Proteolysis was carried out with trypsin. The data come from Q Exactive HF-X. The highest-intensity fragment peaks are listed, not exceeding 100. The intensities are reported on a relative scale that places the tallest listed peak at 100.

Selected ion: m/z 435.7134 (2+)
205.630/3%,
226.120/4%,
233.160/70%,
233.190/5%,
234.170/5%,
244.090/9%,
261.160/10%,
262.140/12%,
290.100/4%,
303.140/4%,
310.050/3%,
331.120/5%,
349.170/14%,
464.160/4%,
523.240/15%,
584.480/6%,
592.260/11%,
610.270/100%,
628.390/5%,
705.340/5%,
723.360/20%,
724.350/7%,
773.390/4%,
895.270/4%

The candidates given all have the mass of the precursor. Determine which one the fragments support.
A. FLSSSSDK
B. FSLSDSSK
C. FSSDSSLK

The answer is A.

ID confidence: 0.99
Interpreted peaks: b2 = 261.160, y2 = 262.140, int SSD = 290.100, y3 = 349.170, y5 = 523.240, y6-H2O = 592.260, y6 = 610.270, y7-H2O = 705.340, y7 = 723.360